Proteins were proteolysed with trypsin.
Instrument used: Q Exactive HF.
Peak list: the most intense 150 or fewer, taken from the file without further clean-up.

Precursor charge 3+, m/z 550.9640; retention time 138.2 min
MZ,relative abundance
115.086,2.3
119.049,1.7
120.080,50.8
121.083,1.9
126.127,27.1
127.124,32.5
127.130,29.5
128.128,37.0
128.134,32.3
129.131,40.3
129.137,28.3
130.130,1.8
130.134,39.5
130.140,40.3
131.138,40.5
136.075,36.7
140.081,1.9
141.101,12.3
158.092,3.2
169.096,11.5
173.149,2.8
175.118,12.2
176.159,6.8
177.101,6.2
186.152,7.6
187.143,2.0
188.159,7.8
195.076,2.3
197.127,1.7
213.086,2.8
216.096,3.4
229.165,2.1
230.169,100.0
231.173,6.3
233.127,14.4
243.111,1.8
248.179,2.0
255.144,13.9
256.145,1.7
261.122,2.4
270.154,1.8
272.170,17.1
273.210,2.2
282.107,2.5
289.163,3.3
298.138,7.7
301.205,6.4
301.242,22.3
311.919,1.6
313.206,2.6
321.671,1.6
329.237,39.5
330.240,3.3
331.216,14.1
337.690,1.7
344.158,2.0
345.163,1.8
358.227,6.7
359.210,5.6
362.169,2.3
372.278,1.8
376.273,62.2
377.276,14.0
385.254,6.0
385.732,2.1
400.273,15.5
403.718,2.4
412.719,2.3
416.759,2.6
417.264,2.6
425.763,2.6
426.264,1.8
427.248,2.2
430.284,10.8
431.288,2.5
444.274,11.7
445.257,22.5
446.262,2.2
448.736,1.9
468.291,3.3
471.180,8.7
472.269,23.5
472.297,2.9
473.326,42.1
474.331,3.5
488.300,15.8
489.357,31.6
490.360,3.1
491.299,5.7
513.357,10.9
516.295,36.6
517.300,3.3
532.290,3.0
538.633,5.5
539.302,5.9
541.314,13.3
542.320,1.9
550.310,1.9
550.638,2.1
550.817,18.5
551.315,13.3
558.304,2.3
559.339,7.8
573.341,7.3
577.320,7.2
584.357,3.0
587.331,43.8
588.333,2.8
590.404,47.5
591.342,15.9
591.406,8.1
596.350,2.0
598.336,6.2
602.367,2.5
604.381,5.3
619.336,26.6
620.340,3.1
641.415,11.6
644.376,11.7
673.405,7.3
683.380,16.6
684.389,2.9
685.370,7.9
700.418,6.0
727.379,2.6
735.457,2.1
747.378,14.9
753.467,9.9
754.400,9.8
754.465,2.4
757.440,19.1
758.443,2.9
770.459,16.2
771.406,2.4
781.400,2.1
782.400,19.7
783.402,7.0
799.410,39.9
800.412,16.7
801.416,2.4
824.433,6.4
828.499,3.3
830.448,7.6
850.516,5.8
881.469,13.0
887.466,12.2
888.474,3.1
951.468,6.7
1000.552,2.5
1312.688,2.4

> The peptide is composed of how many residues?
It contains 13 residues.

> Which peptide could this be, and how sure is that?
[TMT6plex]-TNAALGFSQM[Oxidation]LPR (99%)

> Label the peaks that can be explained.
[(175.118, "y1"), (272.170, "y2"), (385.254, "y3"), (532.290, "y4"), (747.378, "y6"), (951.468, "y8"), (331.216, "b1"), (445.257, "b2"), (516.295, "b3"), (587.331, "b4"), (700.418, "b5"), (757.440, "b6"), (158.092, "y1-NH3"), (255.144, "y2-NH3"), (468.291, "y4-CH4SO"), (596.350, "y5-CH4SO"), (683.380, "y6-CH4SO"), (830.448, "y7-CH4SO"), (887.466, "y8-CH4SO"), (1000.552, "y9-CH4SO"), (427.248, "b2-H2O"), (417.264, "a2"), (488.300, "a3"), (559.339, "a4"), (120.080, "imm(F)"), (230.169, "intact tag"), (126.127, "tag reporter"), (127.124, "tag reporter"), (127.130, "tag reporter"), (128.128, "tag reporter"), (128.134, "tag reporter"), (129.131, "tag reporter"), (129.137, "tag reporter"), (130.130, "tag reporter"), (130.134, "tag reporter"), (130.140, "tag reporter"), (131.138, "tag reporter"), (121.083, "imm(F) iso1"), (231.173, "intact tag iso1"), (256.145, "y2-NH3 iso1"), (446.262, "b2 iso1"), (517.300, "b3 iso1"), (588.333, "b4 iso1"), (684.389, "y6-CH4SO iso1"), (758.443, "b6 iso1"), (888.474, "y8-CH4SO iso1")]

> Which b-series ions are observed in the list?
b1, b2, b3, b4, b5 and b6.

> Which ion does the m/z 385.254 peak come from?
You are looking at y3 at m/z 385.254, which corresponds to the last 3 residues (LPR), charge 1+.

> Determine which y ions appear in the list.
y1, y2, y3, y4, y6 and y8.